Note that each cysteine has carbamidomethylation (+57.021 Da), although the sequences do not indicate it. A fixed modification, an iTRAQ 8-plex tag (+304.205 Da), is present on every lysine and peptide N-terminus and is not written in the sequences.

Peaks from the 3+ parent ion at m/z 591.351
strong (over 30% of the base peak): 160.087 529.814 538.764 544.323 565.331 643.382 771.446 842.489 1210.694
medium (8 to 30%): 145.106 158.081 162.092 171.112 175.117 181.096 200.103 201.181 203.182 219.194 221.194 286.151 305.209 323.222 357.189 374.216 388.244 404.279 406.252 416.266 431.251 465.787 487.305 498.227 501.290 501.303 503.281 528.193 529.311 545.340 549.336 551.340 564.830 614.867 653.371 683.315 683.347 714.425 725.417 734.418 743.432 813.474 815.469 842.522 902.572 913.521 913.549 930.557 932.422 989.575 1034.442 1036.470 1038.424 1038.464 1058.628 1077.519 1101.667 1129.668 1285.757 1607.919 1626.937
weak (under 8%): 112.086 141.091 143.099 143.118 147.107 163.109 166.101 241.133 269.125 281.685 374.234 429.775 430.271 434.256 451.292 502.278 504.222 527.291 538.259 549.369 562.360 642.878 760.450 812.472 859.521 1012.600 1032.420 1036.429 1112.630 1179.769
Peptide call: TRPTVAAGAVGLAQR
P(correct): 99%
Calculated mass: 1771.0371 Da | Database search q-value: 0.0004 | Species: Mus musculus | Residues whose order the peaks leave open: P3-T4, A13-Q14
Annotation: 112.086: R-NH3 immonium, 143.118: int. VA-CO, 171.112: int. VA, 175.117: y1+, 200.103: int. AQ, 281.685: b2++, 286.151: y2-NH3+, 357.189: y3-NH3+, 374.216: y3+, 406.252: b1+, 430.271: b5++, 465.787: b6++, 487.305: y4+, 501.303: b7++, 527.291: y5-NH3+, 529.814: b8++, 544.323: y5+, 545.340: b2-NH3+, 562.360: b2+, 565.331: b9++, 614.867: b10++, 643.382: y6+, 714.425: y7+, 743.432: b4-NH3+, 760.450: b4+, 771.446: y8+, 842.489: y9+, 859.521: b5+, 902.572: a6+, 913.521: y10+, 913.549: b6-NH3+, 930.557: b6+, 1012.600: y11+, 1058.628: b8+, 1101.667: a9+, 1112.630: b9-NH3+, 1129.668: b9+, 1210.694: y13+, 1285.757: b11+

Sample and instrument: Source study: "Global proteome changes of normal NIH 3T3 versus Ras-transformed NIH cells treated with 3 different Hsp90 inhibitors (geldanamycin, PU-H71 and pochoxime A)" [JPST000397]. The material is from Mus musculus. An isogenic pair of normal and Ras-transformed NIH-3T3 mouse fibroblasts was used to test how three chemically different Hsp90 inhibitors (geldanamycin, PU-H71, pochoxime A) change the proteome, and whether transformed cells are more sensitive. Cells were treated at IC25 doses or with DMSO for 24 h, and the eight conditions were multiplexed with iTRAQ 8-plex in three biological experiments, each fractionated before LC-MS/MS. The sample: material: cultured fibroblast cells; time: 24 h treatment; medium: DMEM with 10% fetal bovine serum; mixed in run: normal NIH-3T3 and Ras-transformed NIH-3T3 cells treated with vehicle (DMSO), geldanamycin, PU-H71 or pochoxime A. The enzyme used for digestion was trypsin. Instrument used: TripleTOF 5600.